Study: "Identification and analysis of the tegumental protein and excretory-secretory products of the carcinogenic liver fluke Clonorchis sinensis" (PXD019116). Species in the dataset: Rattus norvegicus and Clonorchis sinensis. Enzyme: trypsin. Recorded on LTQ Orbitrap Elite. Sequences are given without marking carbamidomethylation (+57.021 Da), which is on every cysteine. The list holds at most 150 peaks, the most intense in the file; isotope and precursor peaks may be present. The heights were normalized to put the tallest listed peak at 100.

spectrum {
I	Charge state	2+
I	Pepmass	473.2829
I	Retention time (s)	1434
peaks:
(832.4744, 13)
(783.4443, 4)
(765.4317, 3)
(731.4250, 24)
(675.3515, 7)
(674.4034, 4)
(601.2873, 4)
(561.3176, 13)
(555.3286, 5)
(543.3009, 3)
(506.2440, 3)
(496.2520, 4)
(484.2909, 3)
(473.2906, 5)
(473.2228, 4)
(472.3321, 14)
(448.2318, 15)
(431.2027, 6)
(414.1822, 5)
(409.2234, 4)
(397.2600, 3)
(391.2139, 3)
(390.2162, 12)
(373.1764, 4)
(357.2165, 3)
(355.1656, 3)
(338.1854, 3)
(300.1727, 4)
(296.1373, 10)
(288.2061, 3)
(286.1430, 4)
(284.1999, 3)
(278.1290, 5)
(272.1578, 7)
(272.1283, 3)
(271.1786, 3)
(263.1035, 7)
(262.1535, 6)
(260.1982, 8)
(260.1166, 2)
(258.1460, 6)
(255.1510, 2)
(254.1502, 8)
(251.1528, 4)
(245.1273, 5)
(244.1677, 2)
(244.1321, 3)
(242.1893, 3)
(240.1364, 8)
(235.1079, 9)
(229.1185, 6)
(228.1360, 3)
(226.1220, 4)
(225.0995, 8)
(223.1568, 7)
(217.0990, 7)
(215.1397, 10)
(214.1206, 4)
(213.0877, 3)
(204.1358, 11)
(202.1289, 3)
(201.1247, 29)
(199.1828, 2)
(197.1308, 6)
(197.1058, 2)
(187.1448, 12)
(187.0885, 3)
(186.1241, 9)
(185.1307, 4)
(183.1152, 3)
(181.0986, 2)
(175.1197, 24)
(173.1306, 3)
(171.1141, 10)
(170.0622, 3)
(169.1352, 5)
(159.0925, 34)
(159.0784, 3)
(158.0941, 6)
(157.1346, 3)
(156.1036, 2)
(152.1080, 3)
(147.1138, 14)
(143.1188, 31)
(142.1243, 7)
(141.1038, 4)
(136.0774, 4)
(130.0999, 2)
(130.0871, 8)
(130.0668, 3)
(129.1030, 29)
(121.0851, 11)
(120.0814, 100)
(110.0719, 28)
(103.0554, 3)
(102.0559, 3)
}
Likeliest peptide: LTGLIWSR (firm, 99%)
Chemical formula: C44H72N12O11; Error: +7.3 ppm; Neutral mass: 944.551 Da; Peptide ends: one end was not made by the enzyme; Residues the ladder does not order: none
Assigned peaks:
m/z 175.1197: y1
m/z 262.1535: y2
m/z 448.2318: y3
m/z 561.3176: y4
m/z 674.4034: y5
m/z 731.4250: y6
m/z 832.4744: y7
m/z 215.1397: b2
m/z 272.1578: b3
m/z 158.0941: y1-NH3
m/z 245.1273: y2-NH3
m/z 431.2027: y3-NH3
m/z 543.3009: y4-H2O
m/z 357.2165: y6-H2O(2+)
m/z 197.1308: b2-H2O
m/z 254.1502: b3-H2O
m/z 187.1448: a2
m/z 244.1677: a3
m/z 284.1999: int(GLI)
m/z 159.0925: imm. W
m/z 255.1510: b3-H2O 13C